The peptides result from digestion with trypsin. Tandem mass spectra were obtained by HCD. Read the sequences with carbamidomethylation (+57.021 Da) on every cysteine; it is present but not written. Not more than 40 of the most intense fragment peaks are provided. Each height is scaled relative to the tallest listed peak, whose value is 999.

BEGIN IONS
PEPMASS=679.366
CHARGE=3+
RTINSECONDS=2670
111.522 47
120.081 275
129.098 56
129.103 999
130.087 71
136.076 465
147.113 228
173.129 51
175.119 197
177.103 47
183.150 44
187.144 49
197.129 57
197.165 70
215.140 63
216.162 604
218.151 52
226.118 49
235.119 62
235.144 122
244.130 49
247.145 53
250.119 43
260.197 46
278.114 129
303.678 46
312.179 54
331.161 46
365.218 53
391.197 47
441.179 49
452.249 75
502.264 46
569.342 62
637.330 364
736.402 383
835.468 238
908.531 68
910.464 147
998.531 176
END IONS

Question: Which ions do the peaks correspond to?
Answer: 147.113 (y1 +K), 218.151 (y2 +A), 365.218 (y3 +F), 452.249 (y4 +S), 637.330 (y6 +GQ), 736.402 (y7 +V), 835.468 (y8 +V), 998.531 (y9 +Y), 910.464 (b7), 129.103 (y1-H2O), 130.087 (y1-NH3), 502.264 (b4-NH3), 244.130 (internal-DK), 250.119 (internal-YN-CO), 278.114 (internal-YN), 391.197 (internal-IYN), 441.179 (internal-YNY), 120.081 (immonium F), 136.076 (immonium Y)

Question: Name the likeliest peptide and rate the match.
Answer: KIYNYLDKYVVGQSFAK (99%)